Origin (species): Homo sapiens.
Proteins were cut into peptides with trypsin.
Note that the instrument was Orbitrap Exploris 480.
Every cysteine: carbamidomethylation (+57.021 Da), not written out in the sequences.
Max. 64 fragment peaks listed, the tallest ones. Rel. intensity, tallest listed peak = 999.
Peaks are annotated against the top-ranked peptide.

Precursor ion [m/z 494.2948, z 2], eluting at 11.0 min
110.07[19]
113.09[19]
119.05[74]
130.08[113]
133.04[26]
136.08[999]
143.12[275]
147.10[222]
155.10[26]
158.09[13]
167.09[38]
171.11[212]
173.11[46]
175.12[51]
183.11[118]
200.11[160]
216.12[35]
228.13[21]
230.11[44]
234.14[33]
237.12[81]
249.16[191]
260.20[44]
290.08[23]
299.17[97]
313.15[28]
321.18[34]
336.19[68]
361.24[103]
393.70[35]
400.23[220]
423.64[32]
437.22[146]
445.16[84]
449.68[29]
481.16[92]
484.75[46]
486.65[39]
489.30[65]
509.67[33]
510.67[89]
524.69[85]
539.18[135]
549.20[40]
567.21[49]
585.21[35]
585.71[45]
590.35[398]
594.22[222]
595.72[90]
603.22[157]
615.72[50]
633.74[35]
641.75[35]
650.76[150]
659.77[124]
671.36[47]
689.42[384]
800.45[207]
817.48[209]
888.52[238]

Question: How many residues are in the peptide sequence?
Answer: Number of residues: 9.

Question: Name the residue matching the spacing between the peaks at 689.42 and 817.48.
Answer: It works out to 128.06, which fits glutamine (Q) (residue mass 128.06).

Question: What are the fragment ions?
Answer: y5 = 590.35, y6 = 689.42, a2 = 143.12, y8 = 888.52, y7-H2O(2+) = 400.23, b2 = 171.11, y7 = 817.48, y7-NH3 = 800.45, y1-NH3 = 130.08, y3 = 361.24, b3 = 299.17, y4 = 489.30, y2 = 260.20

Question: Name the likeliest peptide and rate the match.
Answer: VAQVTQTLK
Confidence: firm

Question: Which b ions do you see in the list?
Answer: b2 and b3.

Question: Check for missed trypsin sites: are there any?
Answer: Zero.